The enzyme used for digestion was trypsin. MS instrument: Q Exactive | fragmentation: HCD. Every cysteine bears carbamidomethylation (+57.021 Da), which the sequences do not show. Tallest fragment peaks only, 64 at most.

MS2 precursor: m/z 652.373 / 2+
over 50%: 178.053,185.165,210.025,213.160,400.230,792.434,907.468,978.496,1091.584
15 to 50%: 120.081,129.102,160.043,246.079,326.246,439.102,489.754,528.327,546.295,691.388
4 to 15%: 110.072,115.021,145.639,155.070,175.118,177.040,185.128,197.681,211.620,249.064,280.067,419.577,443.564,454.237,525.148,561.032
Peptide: LVIADTYKPAGR, 99%
Formula: C59H98N16O17 | Monoisotopic mass: 1302.7296 Da | Matched intensity: 62% | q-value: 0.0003
Fragment assignments: b2 = 213.160, y9 = 978.496, y8 = 907.468, y10 = 1091.584, y4 = 400.230, a2 = 185.165, y7 = 792.434, y10^2+ = 546.295, y6 = 691.388, y5 = 528.327, y9^2+ = 489.754, b3 = 326.246, y1 = 175.118, IA internal = 185.128, y8^2+ = 454.237